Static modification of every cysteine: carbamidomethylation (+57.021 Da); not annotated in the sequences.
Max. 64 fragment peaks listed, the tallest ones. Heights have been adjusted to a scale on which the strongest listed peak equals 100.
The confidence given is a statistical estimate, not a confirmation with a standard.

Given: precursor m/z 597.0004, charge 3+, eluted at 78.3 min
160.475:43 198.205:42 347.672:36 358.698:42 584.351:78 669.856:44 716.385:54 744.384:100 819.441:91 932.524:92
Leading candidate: VRLTNCILMNNVTIK
Conf.: 0.90
PTMs: only the fixed ones; Explained intensity: 67%; Backbone bonds with an ion: 4 of 14; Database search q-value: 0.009; Protein's organism: Trichoplusia ni; Neutral mass: 1787.979 Da; Stretches of unproven order: V1-N5, M9-K15
Ion assignments: 584.351 is b5; 716.385 is a6; 744.384 is b6; 819.441 is y7; 932.524 is y8

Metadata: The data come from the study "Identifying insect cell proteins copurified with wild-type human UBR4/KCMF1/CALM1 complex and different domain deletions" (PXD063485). Sampled organism(s): Trichoplusia ni. Recorded for this sample: strain: High Five cells; material: purified recombinant human UBR4/KCMF1/CALM1 complex with copurified insect proteins; extract: HisTrap affinity and size-exclusion purification. Protease: trypsin. Instrument: Orbitrap Exploris 480; fragmentation: HCD.